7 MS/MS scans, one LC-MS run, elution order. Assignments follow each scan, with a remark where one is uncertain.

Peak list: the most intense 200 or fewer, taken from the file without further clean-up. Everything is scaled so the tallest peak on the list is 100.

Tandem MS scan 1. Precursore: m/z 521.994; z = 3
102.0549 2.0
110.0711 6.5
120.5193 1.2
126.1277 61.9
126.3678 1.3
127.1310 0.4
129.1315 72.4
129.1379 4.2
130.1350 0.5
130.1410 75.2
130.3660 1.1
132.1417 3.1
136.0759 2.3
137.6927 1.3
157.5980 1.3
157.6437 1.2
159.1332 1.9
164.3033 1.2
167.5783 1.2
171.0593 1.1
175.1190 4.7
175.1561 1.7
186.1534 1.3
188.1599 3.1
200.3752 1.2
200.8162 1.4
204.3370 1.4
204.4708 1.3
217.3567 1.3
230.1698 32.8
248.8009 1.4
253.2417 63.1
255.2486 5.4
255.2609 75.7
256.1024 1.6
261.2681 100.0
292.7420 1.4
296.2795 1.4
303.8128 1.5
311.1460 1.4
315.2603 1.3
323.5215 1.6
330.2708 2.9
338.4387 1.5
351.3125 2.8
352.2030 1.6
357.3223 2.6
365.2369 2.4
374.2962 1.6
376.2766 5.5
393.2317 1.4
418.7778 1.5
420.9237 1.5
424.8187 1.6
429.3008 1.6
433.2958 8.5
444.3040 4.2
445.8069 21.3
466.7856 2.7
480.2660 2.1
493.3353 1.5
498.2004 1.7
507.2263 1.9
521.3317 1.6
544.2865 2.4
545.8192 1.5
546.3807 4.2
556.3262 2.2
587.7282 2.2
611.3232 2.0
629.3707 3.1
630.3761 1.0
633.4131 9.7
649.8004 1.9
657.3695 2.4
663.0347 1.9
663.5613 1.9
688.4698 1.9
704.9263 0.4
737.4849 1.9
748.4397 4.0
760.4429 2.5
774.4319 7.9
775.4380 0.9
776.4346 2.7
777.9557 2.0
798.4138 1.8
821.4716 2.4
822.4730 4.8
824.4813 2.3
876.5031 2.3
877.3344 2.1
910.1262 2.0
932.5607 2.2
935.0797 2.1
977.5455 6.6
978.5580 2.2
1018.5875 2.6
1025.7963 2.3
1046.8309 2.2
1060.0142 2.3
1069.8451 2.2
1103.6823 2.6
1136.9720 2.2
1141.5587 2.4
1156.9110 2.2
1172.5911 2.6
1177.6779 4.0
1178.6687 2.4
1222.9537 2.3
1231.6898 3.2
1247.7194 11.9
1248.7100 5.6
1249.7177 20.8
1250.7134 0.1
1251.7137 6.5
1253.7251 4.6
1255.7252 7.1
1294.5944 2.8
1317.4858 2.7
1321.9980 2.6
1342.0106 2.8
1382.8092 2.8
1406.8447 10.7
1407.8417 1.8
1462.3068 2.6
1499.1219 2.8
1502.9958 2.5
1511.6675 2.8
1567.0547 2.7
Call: (tmt)-K(tmt)TQDSLGK(tmt)
Match confidence: very likely, 90%
Monoisotopic mass: 1562.9600 Da
Share of listed intensity explained: 35%
Observed mass: 1562.960 Da
Fragment annotation:
130.1410,tag reporter
129.1315,tag reporter
126.1277,tag reporter
230.1698,intact tag
633.4131,y4
433.2958,y2
977.5455,y7
376.2766,y1
129.1379,tag reporter
546.3807,y3
748.4397,y5
1018.5875,b5
876.5031,y6
480.2660,y7-H2O 2+
688.4698,b2
130.1350,tag reporter
127.1310,tag reporter

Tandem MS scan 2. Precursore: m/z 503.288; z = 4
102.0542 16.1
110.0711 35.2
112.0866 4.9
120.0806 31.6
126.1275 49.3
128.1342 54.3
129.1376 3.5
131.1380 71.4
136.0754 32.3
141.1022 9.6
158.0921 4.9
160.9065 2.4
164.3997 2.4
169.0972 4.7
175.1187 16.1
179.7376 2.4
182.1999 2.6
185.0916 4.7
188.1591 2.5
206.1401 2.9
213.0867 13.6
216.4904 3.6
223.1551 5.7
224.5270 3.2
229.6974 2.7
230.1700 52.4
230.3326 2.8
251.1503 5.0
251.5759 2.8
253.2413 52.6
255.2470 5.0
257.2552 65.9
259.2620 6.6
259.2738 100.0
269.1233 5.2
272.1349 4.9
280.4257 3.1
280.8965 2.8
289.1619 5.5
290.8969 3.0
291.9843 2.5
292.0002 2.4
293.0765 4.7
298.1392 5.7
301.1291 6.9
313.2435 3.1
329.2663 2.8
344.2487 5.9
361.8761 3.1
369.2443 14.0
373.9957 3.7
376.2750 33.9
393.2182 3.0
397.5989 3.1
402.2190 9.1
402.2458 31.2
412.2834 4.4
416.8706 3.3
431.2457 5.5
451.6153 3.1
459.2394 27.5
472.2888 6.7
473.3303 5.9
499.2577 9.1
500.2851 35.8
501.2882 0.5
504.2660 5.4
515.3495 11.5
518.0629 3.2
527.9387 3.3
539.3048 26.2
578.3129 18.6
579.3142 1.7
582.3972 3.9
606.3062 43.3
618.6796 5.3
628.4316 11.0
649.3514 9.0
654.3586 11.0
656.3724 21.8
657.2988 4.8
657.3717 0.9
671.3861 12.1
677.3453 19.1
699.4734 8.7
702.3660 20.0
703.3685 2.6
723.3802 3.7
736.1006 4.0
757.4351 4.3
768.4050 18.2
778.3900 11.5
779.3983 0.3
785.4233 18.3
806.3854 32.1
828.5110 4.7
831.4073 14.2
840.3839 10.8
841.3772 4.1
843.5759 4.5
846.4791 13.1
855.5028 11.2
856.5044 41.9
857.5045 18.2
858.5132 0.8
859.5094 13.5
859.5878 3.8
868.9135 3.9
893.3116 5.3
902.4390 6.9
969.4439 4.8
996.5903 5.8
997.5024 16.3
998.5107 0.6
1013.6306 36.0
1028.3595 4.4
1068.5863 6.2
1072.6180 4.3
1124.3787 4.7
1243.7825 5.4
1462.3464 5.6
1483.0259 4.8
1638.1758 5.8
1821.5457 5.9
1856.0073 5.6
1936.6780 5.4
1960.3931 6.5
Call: (tmt)-RMPGNPDPAEALRK(tmt)
Match confidence: very likely, 90%
Monoisotopic mass: 2009.1246 Da
Share of listed intensity explained: 31%
Observed mass: 2009.123 Da
Fragment annotation:
131.1380,tag reporter
128.1342,tag reporter
230.1700,intact tag
126.1275,tag reporter
1013.6306,y7
500.2851,b2-NH3
376.2750,y1
785.4233,b5
768.4050,b5-NH3
997.5024,b7
102.0542,immonium E
671.3861,b4
515.3495,y2-NH3
628.4316,y3-NH3
654.3586,b4-NH3
499.2577,b7 2+
699.4734,y4-NH3
112.0866,immonium R-NH3
828.5110,y5-NH3
757.4351,a5
129.1376,tag reporter
393.2182,b5 2+
998.5107,b7 13C
501.2882,b2-NH3 13C

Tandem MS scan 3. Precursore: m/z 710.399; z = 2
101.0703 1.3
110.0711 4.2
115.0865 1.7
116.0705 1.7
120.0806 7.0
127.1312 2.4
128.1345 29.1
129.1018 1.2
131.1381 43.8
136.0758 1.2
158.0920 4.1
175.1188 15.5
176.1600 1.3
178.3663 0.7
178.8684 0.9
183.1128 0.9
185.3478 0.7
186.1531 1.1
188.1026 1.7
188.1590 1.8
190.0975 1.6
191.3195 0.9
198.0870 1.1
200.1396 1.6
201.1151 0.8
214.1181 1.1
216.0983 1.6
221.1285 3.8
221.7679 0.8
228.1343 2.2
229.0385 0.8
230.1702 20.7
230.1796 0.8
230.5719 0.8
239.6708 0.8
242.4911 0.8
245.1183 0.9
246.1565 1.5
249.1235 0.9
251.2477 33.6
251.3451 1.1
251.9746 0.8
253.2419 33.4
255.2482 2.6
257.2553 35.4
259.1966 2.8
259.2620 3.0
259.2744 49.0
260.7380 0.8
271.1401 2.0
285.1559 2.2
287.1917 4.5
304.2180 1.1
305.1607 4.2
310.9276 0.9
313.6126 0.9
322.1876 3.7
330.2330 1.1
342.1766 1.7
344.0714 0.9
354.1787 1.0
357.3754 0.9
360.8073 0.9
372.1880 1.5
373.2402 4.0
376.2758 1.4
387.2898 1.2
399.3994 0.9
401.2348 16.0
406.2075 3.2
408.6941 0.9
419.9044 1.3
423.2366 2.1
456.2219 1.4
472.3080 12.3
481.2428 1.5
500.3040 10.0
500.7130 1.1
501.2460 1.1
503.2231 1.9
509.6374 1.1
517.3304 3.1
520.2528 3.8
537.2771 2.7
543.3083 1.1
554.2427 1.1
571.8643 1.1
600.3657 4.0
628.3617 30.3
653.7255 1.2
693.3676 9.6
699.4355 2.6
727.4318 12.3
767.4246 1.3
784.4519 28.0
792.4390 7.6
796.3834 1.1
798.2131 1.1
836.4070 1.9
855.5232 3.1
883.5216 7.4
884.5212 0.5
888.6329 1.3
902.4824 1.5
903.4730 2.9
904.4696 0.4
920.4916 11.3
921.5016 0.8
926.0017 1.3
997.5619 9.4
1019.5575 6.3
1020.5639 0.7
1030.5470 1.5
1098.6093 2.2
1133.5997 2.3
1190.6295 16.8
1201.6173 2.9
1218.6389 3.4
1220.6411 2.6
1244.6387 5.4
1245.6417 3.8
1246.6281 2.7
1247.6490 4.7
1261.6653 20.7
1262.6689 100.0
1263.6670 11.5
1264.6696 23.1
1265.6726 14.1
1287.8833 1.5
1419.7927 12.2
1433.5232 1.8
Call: (tmt)-GNVQVGVNTFR
Match confidence: near certain, 99%
Monoisotopic mass: 1418.7833 Da
Share of listed intensity explained: 44%
Observed mass: 1418.783 Da
Fragment annotation:
131.1381,tag reporter
628.3617,b4
128.1345,tag reporter
784.4519,b6
230.1702,intact tag
401.2348,b2
175.1188,y1
727.4318,b5
472.3080,a3
1419.7927,prec
920.4916,y8
500.3040,b3
693.3676,y6
997.5619,b8
792.4390,y7
883.5216,b7
120.0806,immonium F
1019.5575,y9
287.1917,b1
305.1607,y2-NH3
158.0920,y1-NH3
600.3657,a4
373.2402,a2
520.2528,y4-NH3
322.1876,y2
406.2075,y3-NH3
855.5232,a7
903.4730,y8-NH3
259.1966,a1
537.2771,y4
699.4355,a5
127.1312,tag reporter
1133.5997,y10
1098.6093,b9
285.1559,int(QVG)
423.2366,y3
271.1401,int(GVN)
342.1766,int(NVQ)
902.4824,y8-H2O
372.1880,int(GVNT)
101.0703,immonium Q
767.4246,b6-NH3
921.5016,y8 13C
1020.5639,y9 13C
884.5212,b7 13C
904.4696,y8-NH3 13C

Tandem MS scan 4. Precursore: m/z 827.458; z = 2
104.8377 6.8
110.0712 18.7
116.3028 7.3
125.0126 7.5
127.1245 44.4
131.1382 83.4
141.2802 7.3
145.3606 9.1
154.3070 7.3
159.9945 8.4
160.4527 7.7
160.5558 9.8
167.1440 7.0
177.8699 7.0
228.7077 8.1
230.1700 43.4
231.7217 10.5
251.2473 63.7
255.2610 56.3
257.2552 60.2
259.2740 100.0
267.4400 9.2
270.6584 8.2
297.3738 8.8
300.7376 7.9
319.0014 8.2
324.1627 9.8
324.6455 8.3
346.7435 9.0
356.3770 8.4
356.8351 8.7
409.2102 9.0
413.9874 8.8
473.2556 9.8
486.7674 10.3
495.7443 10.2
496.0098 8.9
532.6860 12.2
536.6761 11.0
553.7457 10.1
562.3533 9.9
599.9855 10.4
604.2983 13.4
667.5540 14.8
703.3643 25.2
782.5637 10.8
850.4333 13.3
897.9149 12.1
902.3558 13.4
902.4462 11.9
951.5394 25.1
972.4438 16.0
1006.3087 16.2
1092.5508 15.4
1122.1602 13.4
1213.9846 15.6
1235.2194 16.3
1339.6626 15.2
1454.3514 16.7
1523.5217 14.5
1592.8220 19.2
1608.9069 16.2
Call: (tmt)-ENMVFLEWK(tmt)
Match confidence: very likely, 90%
Monoisotopic mass: 1652.9002 Da
Share of listed intensity explained: 26%
Observed mass: 1652.901 Da
Fragment annotation:
131.1382,tag reporter
127.1245,tag reporter
230.1700,intact tag
703.3643,b4
951.5394,y5
1092.5508,b7
604.2983,b3
850.4333,b5
562.3533,y2
473.2556,b2

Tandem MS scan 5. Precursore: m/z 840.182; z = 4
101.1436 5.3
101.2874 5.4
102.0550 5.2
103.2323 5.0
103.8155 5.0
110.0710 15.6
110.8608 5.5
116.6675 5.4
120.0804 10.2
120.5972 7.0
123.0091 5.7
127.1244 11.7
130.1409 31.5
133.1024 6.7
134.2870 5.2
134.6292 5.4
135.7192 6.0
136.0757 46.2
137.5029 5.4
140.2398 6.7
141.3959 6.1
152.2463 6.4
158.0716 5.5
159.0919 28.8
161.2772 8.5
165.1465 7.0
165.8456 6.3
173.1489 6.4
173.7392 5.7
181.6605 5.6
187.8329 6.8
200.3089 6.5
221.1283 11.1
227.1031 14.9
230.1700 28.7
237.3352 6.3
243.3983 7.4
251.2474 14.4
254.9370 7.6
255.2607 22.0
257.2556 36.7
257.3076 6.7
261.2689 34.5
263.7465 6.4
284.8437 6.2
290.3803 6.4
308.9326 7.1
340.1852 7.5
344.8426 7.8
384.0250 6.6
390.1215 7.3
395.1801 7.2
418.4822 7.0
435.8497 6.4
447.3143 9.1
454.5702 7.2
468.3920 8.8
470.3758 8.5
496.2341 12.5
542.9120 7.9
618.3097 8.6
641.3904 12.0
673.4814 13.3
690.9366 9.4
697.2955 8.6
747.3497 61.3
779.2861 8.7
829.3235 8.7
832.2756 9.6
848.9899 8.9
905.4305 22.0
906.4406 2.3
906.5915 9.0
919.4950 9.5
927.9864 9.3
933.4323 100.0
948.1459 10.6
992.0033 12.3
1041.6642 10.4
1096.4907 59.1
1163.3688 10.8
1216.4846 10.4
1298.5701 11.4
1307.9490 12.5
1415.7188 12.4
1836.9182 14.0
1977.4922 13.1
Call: (tmt)-WDSEWYISPELSMLYDK(tmt)DAGHK(tmt)
Match confidence: toss-up, 60%
Observed mass: 3356.699 Da
Fragment annotation:
933.4323,b5
747.3497,b4
1096.4907,b6
136.0757,immonium Y
130.1409,tag reporter
159.0919,immonium W
230.1700,intact tag
905.4305,a5
110.0710,immonium H
641.3904,y4
127.1244,tag reporter
618.3097,b3
340.1852,int(PEL)
102.0550,immonium E
906.4406,a5 13C

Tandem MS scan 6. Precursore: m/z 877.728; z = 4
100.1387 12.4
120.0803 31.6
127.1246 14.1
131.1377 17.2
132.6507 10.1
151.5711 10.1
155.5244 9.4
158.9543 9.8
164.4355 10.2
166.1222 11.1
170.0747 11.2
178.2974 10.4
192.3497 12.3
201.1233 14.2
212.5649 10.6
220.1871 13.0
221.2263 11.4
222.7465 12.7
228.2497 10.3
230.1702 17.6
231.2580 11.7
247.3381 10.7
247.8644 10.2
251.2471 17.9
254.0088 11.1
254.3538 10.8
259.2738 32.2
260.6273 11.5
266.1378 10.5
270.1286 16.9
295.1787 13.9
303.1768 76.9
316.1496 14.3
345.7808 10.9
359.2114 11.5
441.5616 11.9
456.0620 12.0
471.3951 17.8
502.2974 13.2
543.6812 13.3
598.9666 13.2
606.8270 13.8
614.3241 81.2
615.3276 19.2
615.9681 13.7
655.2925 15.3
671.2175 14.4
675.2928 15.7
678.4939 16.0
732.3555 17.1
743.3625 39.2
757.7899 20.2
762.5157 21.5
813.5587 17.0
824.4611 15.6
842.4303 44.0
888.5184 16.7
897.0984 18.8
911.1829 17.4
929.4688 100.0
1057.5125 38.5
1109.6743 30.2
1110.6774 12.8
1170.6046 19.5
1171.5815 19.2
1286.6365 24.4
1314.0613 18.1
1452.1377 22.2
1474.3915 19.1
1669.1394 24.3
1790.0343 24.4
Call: (tmt)-EVFK(tmt)FPQNNLVFTSIDIQSVEPVDQR
Match confidence: very likely, 90%
Monoisotopic mass: 3506.8815 Da
Share of listed intensity explained: 41%
Observed mass: 3506.883 Da
Fragment annotation:
929.4688,y8
614.3241,y5
303.1768,y2
842.4303,y7
743.3625,y6
1057.5125,y9
120.0803,immonium F
1109.6743,b5
1170.6046,y10
615.3276,y5 13C
230.1702,intact tag
131.1377,tag reporter
316.1496,int(SID)
127.1246,tag reporter
1110.6774,b5 13C
359.2114,b1

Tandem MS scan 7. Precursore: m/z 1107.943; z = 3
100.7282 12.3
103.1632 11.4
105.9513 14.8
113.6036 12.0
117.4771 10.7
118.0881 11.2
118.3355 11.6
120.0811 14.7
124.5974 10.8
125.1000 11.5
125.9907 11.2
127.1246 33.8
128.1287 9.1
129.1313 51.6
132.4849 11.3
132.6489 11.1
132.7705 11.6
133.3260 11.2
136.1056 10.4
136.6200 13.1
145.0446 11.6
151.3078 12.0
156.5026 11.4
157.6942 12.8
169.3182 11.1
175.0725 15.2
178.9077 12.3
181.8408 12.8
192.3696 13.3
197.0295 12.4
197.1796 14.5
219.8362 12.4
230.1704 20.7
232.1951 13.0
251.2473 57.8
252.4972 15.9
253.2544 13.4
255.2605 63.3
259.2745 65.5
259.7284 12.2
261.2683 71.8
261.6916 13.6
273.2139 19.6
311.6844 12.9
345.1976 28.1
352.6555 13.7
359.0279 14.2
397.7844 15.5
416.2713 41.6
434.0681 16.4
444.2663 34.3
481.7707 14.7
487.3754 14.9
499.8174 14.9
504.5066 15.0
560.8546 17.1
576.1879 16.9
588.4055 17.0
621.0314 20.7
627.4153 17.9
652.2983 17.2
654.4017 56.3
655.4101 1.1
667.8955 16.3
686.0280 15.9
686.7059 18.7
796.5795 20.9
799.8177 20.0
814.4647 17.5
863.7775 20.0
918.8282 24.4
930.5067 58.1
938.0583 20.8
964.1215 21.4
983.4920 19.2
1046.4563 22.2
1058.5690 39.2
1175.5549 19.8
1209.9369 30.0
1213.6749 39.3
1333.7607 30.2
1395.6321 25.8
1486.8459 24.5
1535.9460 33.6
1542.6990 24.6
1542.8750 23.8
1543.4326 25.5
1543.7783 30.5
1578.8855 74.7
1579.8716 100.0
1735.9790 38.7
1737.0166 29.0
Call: (tmt)-DVPIFEQINWDPPK(tmt)EQLYQFK(tmt)
Match confidence: very likely, 90%
Monoisotopic mass: 3320.8054 Da
Share of listed intensity explained: 19%
Observed mass: 3320.807 Da
Fragment annotation:
930.5067,b6
654.4017,b4
129.1313,tag reporter
416.2713,a2
1058.5690,b7
444.2663,b2
127.1246,tag reporter
345.1976,b1
230.1704,intact tag
814.4647,y4
120.0811,immonium F
128.1287,tag reporter
655.4101,b4 13C

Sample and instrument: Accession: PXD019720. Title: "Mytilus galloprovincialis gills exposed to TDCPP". Sample species: Mytilus galloprovincialis. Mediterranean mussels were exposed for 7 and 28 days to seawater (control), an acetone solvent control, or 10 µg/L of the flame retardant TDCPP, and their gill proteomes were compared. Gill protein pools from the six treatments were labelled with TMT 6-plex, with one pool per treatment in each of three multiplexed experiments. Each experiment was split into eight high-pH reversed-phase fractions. Experimental condition: run type: fraction series; material: gills; mixed conditions: control, solvent control (acetone) and TDCPP 10 µg/L at 7 and 28 days; extract: high pH reversed-phase peptide fraction; fraction: fraction 6. Protein cleavage by trypsin. These spectra were measured on LTQ Orbitrap Elite.